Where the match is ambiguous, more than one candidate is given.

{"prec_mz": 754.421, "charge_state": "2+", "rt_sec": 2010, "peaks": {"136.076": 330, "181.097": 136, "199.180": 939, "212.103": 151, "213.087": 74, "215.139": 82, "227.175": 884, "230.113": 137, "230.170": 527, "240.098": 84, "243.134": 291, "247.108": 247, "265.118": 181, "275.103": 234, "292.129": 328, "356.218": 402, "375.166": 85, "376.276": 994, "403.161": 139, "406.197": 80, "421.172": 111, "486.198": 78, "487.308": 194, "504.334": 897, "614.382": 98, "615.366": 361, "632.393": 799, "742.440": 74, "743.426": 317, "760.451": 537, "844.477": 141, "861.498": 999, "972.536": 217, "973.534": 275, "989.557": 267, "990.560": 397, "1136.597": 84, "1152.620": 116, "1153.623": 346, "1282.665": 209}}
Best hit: ILEYQTQQQK[TMT6plex]
Confidence: near certain, 99%
Modified residues: a TMT 6/10/11-plex tag on K10; Elemental formula: C64[13C]4H111N16[15N]O21; Monoisotopic mass: 1506.8245 Da; Explained intensity: 81%; Protein match: Peroxisomal acyl-coenzyme A oxidase 2 (Acox2, Q9QXD1); Position in protein: 337-346; Species: Mus musculus
Fragment assignments:
376.276  y1
504.334  y2
632.393  y3
760.451  y4
861.498  y5
989.557  y6
1152.620  y7
227.175  b2
356.218  b3
487.308  y2-NH3
614.382  y3-H2O
615.366  y3-NH3
742.440  y4-H2O
743.426  y4-NH3
844.477  y5-NH3
972.536  y6-NH3
199.180  a2
212.103  internal QT-H2O
215.139  internal LE-CO
230.113  internal QT
243.134  internal LE
292.129  internal YQ
403.161  internal EYQ-H2O
406.197  internal LEY
421.172  internal EYQ
136.076  immonium Y
230.170  intact tag

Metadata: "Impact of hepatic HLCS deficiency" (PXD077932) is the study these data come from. The specimen is from Mus musculus. Sample conditions: run type: fraction series; material: liver; genotype: Hlcs floxed; time: 24 h fasted; tmt mix: eGFP-injected control and iCre-injected Hlcs liver knockout; fraction: 17. Enzyme: trypsin. Spectra from Orbitrap Fusion Lumos, fragmentation method HCD.